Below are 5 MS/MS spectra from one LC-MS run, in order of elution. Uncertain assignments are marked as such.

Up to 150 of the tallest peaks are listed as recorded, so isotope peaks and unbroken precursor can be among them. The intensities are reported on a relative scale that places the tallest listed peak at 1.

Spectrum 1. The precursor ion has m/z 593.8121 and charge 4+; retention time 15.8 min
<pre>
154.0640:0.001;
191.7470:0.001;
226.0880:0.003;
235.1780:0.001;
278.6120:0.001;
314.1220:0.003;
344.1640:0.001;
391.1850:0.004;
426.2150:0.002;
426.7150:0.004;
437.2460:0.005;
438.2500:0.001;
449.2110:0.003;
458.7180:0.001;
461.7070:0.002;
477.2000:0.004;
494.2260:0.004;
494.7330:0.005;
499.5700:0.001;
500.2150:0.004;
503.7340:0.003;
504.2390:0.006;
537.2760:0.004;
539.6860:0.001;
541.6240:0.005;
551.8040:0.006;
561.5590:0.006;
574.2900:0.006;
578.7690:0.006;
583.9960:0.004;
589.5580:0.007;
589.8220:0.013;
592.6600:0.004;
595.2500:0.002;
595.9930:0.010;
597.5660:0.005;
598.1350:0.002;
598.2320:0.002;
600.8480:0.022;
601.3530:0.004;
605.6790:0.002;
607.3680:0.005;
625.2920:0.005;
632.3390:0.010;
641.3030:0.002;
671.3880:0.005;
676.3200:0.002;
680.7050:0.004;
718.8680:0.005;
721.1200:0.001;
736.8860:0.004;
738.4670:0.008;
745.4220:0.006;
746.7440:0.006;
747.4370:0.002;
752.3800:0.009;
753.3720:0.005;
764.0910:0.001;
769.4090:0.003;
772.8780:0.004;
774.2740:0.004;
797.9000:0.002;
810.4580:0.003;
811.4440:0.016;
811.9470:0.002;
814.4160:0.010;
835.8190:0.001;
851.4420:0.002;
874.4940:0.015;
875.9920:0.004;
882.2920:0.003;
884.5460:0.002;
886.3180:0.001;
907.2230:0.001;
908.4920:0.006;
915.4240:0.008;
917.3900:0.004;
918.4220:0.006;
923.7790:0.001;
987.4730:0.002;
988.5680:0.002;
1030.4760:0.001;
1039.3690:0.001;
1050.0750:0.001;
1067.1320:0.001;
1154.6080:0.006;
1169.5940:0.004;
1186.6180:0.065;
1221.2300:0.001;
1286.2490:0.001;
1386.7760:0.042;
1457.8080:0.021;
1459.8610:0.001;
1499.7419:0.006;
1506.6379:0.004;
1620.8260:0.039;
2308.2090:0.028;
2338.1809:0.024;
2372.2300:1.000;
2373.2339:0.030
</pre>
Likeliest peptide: M[Oxidation]GKGSFKYAWVLDKLKAERE - probable
Error: -7.0 ppm | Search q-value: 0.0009 | Species: Caenorhabditis elegans
Fragment ions:
b8-18^2+ 449.2110
y4 504.2390
p-17^4+ 589.5580
y10^2+ 600.8480
y10^2+ iso1 601.3530
y5 632.3390
y17^3+ 680.7050
y6 745.4220
b7 752.3800
b14^2+ 814.4160
b8-64 851.4420
b8 915.4240
p^2+ 1186.6180
y11 1386.7760
y12 1457.8080
b13 1499.7419
p 2372.2300
p iso1 2373.2339

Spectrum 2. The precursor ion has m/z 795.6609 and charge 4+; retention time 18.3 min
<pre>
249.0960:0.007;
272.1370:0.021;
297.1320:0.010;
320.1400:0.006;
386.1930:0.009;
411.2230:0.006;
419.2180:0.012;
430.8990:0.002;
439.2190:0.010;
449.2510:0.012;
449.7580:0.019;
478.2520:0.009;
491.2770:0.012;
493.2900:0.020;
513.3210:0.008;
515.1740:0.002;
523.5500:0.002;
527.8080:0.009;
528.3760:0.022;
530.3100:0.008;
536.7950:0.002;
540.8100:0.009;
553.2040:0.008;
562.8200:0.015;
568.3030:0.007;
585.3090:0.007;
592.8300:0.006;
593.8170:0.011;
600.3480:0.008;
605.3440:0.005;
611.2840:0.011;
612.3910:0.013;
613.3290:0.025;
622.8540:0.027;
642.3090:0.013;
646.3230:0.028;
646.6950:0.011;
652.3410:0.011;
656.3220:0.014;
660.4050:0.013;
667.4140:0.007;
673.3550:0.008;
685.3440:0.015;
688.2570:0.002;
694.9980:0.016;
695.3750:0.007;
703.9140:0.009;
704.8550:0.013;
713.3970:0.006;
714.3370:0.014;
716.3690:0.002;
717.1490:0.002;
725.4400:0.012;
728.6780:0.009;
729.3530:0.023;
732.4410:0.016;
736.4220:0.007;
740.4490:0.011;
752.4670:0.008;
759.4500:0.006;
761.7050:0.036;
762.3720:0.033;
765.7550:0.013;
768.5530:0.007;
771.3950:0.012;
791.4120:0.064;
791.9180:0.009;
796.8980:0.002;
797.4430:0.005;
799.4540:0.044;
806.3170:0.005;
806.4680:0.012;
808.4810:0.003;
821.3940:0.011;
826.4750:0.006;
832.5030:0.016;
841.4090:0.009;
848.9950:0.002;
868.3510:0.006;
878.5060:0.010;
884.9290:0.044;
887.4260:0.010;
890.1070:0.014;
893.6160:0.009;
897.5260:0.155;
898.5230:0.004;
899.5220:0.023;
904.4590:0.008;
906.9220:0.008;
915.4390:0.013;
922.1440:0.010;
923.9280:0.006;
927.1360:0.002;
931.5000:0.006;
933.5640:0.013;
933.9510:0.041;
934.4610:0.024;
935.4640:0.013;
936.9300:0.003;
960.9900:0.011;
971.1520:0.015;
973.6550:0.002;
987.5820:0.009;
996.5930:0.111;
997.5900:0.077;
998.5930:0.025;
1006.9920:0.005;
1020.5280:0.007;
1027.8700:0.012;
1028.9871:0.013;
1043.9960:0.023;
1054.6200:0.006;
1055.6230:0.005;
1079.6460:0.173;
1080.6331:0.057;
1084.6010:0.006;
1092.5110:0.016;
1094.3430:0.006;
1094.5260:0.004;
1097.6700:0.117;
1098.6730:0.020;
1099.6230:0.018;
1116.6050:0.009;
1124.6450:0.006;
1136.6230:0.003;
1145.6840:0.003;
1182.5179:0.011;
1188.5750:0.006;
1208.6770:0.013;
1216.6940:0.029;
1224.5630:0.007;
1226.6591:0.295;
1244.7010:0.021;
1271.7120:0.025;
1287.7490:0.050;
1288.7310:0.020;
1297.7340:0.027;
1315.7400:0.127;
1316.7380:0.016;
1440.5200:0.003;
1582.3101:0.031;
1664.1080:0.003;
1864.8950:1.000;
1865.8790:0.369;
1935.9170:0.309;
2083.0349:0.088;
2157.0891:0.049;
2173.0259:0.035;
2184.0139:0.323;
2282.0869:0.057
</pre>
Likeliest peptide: TGIIKPGMVVTFAPQNVTTEVKSVEMHHE - possible
Fragment ions:
b11-17^2+ 540.8100
PGMVVT internal 585.3090
b12^2+ 622.8540
b7 667.4140
y18^3+ 694.9980
y19^3+ 728.6780
y20^3+ 761.7050
p-17^4+ 791.4120
y7 868.3510
b9 897.5260
b9 iso1 898.5230
y16-18^2+ 923.9280
b10 996.5930
b10 iso1 997.5900
b10 iso2 998.5930
y19^2+ 1092.5110
y10 1224.5630
b12 1244.7010
a13 1287.7490
b13-18 1297.7340
b13 1315.7400
b13 iso1 1316.7380
y16 1864.8950
y17 1935.9170
y19 2184.0139

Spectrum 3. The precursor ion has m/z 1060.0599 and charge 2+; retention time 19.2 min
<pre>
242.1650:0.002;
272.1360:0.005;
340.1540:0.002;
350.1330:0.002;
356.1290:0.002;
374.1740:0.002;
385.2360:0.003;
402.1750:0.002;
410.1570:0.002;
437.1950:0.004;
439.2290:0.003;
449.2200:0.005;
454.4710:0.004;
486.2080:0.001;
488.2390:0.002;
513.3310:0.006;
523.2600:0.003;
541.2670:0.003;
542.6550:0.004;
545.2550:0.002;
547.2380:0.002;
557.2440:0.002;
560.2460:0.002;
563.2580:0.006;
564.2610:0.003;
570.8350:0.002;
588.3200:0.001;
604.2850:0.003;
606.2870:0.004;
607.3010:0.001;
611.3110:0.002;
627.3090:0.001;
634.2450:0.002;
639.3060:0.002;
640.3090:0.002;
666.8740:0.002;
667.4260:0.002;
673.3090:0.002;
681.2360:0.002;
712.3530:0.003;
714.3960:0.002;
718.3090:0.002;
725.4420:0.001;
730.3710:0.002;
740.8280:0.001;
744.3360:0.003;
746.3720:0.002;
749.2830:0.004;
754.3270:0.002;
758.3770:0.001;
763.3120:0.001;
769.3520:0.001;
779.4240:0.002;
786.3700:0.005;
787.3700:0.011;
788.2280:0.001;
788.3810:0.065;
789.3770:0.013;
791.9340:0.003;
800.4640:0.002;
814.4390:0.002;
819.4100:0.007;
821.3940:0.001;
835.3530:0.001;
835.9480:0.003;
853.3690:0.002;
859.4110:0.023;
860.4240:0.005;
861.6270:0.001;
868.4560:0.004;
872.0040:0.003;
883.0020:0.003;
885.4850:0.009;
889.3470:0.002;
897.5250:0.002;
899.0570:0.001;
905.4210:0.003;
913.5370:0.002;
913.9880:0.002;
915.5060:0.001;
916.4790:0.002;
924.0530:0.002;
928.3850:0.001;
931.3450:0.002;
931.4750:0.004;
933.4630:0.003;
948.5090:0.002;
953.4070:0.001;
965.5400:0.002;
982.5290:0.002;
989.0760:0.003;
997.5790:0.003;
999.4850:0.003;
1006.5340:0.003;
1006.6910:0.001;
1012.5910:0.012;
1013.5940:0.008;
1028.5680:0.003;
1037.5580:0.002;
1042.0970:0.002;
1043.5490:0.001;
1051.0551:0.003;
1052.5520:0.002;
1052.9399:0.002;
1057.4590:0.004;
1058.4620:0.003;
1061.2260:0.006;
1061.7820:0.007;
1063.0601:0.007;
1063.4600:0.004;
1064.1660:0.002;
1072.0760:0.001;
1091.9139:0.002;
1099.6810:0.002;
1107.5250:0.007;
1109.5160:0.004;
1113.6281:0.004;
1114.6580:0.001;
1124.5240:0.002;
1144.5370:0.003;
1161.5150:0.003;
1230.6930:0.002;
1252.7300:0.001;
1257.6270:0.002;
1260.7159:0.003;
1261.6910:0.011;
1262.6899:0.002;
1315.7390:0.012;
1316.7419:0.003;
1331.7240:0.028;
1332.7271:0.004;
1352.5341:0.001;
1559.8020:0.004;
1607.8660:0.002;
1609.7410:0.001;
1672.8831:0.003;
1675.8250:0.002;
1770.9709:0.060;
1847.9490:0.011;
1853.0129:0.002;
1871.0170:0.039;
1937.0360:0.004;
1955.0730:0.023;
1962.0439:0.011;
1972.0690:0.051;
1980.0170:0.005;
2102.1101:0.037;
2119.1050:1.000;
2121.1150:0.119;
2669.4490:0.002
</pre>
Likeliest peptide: TGIIKPGM[Oxidation]VVTFAPQNVTTE - probable
Error: +1.0 ppm | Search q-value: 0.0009 | Species: Caenorhabditis elegans
Fragment ions:
y4 449.2200
y5-18 545.2550
b7 667.4260
y6-18 673.3090
y7 788.3810
b8 814.4390
b16^2+ 835.9480
y8 859.4110
b17^2+ 885.4850
b9 913.5370
b10 1012.5910
b10 iso1 1013.5940
p-18^2+ 1051.0551
y10 1107.5250
b11 1113.6281
b12 1260.7159
b13 1331.7240
b13 iso1 1332.7271
y17 1847.9490
b18-18 1853.0129
b18 1871.0170
b19 1972.0690
p 2119.1050

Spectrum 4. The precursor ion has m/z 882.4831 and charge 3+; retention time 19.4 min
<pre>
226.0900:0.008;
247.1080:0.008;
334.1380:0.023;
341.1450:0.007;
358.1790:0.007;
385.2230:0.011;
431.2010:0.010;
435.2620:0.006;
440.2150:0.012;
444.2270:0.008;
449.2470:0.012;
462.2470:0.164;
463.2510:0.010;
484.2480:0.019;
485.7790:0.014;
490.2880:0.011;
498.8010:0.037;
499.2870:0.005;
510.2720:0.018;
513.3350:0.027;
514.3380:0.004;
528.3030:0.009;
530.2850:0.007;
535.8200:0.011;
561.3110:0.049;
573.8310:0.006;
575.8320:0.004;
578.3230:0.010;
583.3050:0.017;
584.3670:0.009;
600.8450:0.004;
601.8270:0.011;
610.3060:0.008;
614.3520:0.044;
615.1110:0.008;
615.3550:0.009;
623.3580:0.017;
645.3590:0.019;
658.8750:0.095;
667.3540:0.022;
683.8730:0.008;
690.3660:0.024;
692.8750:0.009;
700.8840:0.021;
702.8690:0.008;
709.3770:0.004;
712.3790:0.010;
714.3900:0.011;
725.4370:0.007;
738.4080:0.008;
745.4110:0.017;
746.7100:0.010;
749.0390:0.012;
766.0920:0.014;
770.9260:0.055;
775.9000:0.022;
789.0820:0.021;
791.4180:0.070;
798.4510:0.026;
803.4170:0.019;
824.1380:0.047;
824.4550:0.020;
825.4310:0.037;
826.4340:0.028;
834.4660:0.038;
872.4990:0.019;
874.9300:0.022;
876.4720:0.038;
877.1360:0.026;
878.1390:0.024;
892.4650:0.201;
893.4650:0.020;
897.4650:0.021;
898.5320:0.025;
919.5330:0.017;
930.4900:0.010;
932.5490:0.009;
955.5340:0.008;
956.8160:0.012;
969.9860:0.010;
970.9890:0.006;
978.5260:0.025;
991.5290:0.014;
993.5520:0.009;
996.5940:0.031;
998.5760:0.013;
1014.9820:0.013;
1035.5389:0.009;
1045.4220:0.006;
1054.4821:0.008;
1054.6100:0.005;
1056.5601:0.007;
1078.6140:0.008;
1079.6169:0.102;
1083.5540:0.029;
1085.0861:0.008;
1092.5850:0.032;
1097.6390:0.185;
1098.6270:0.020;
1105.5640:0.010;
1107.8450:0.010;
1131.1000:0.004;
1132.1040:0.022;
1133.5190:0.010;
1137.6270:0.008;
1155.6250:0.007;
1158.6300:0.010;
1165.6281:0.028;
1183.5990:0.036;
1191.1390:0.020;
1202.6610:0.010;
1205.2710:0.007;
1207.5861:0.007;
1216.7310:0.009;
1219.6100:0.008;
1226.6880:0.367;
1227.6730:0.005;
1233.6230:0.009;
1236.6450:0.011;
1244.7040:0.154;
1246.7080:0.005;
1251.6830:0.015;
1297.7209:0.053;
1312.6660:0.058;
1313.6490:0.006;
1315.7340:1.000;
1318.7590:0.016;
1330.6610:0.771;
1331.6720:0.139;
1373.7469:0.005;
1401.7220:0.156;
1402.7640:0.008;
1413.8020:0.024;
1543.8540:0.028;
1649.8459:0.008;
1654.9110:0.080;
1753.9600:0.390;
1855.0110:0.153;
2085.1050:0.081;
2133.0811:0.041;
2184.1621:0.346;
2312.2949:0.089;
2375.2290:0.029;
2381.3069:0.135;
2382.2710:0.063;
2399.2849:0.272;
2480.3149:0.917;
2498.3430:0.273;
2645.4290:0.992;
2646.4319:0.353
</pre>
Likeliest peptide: TGIIKPGMVVTFAPQNVTTEVKSVE - confident
Error: +4.9 ppm | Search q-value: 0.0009 | Species: Caenorhabditis elegans
Fragment ions:
y4 462.2470
y4 iso1 463.2510
b10-17^2+ 490.2880
b10^2+ 498.8010
b5 513.3350
b5 iso1 514.3380
b12-17^2+ 614.3520
y6 690.3660
b15^2+ 770.9260
y7 791.4180
b8 798.4510
y15^2+ 825.4310
p-18^3+ 876.4720
y8 892.4650
y8 iso1 893.4650
b19^2+ 978.5260
y9 991.5290
b10 996.5940
b11-18 1079.6169
b21^2+ 1092.5850
b11 1097.6390
y10 1105.5640
y21^2+ 1131.1000
b23-18^2+ 1191.1390
b12-18 1226.6880
b12-17 1227.6730
y11 1233.6230
b12 1244.7040
b13-18 1297.7209
y12-18 1312.6660
y12-17 1313.6490
b13 1315.7340
y12 1330.6610
y12 iso1 1331.6720
y13 1401.7220
y15 1649.8459
b16 1654.9110
b17 1753.9600
b18 1855.0110
b20 2085.1050
y20 2133.0811
b21 2184.1621
b22 2312.2949
b23-18 2381.3069
b23-17 2382.2710
b23 2399.2849
b24-18 2480.3149
b24 2498.3430
p 2645.4290
p iso1 2646.4319

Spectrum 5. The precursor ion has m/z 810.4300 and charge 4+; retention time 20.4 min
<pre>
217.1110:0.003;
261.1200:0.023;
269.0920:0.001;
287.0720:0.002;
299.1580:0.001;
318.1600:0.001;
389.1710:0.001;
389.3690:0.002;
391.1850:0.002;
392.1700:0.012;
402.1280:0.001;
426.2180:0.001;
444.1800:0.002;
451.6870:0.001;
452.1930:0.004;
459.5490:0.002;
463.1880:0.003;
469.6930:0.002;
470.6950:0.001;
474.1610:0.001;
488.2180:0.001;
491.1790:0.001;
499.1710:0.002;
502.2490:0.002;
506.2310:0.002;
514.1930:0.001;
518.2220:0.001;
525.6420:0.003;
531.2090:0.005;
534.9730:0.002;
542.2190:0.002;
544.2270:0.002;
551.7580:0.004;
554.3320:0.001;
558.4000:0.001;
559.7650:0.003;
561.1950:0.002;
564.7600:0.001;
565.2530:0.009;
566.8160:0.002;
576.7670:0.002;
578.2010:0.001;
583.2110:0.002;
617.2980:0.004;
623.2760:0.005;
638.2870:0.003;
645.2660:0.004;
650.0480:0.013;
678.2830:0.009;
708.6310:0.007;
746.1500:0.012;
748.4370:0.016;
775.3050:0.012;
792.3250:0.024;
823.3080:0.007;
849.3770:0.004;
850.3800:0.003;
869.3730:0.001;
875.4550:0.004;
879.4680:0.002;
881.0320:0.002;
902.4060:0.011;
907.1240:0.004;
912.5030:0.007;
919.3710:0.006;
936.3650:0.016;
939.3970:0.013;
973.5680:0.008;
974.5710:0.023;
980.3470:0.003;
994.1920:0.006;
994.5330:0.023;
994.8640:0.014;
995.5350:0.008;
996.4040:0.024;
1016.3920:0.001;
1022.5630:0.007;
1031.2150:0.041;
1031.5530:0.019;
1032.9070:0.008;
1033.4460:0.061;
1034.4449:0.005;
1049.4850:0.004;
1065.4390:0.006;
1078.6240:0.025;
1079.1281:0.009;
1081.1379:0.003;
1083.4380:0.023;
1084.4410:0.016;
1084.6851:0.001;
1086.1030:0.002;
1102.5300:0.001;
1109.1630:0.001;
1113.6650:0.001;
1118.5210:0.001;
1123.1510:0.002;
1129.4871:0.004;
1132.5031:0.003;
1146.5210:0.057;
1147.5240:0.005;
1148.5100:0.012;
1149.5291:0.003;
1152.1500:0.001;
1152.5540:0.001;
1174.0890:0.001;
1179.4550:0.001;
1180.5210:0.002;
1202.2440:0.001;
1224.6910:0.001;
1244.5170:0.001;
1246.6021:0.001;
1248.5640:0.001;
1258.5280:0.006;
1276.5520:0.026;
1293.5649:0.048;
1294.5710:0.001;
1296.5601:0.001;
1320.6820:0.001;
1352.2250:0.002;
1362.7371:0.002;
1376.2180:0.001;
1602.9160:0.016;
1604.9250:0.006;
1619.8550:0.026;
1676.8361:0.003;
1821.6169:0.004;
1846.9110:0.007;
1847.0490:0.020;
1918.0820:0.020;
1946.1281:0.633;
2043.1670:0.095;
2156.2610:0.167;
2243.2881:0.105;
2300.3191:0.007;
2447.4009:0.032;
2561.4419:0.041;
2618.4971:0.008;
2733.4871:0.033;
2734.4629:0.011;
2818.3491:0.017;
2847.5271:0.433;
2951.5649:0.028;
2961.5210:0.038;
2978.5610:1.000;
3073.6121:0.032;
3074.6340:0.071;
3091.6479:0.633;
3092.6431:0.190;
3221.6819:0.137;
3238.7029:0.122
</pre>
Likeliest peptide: VSGFIKKIGYNPKAVPFVPISGFNGDNMLE - probable
Error: +0.4 ppm | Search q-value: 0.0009 | Species: Caenorhabditis elegans
Fragment ions:
y4-18 488.2180
y4 506.2310
b15^3+ 534.9730
PFVPI internal 554.3320
y6 678.2830
b21^3+ 748.4370
y7-17 775.3050
y7 792.3250
y8 939.3970
b18^2+ 973.5680
y9 996.4040
b29^3+ 1031.2150
b29^3+ iso1 1031.5530
y10-18 1065.4390
b20^2+ 1078.6240
b20^2+ iso1 1079.1281
y10 1083.4380
y10 iso1 1084.4410
y12-17 1276.5520
y12 1293.5649
y12 iso1 1294.5710
b15 1602.9160
p^2+ 1619.8550
b17 1847.0490
b18 1946.1281
b19 2043.1670
b20 2156.2610
b21 2243.2881
b22 2300.3191
b23 2447.4009
b24 2561.4419
b25 2618.4971
b26 2733.4871
b27 2847.5271
b28-17 2961.5210
b28 2978.5610
b29-18 3073.6121
b29-17 3074.6340
b29 3091.6479
b29 iso1 3092.6431
p 3238.7029

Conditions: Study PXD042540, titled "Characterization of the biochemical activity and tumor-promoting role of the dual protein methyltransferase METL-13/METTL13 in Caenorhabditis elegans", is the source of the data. Taxonomy: Caenorhabditis elegans. Proteolytic enzyme: Glu-C.